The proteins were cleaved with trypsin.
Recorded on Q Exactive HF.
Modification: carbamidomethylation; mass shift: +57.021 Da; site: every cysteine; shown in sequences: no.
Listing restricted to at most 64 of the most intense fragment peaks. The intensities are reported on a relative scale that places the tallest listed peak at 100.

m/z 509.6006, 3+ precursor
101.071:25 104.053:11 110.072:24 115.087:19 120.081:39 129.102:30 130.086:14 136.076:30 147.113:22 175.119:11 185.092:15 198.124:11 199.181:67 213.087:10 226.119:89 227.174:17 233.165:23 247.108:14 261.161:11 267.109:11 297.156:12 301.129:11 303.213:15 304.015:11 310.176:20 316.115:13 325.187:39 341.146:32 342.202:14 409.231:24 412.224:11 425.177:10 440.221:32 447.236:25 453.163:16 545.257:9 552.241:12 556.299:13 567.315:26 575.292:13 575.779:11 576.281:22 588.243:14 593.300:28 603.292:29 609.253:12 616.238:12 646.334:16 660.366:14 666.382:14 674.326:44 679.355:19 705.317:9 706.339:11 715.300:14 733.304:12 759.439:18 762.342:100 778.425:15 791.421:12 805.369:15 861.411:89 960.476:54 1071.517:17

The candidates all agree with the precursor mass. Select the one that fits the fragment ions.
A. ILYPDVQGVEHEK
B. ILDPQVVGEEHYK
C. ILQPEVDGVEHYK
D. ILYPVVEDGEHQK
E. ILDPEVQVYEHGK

Option B.

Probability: 0.99
Annotation: 147.113: y1; 310.176: y2; 447.236: y3; 576.281: y4; 705.317: y5; 762.342: y6; 861.411: y7; 960.476: y8; 593.300: y10(2+); 227.174: b2; 342.202: b3; 567.315: b5; 666.382: b6; 129.102: y1-H2O; 130.086: y1-NH3; 1071.517: y9-NH3; 199.181: a2; 185.092: internal DP-CO; 198.124: internal PQ-CO; 213.087: internal DP; 226.119: internal PQ; 267.109: internal EH; 301.129: internal HY; 316.115: internal GEE; 325.187: internal PQV; 341.146: internal DPQ; 101.071: imm(Q); 110.072: imm(H); 136.076: imm(Y)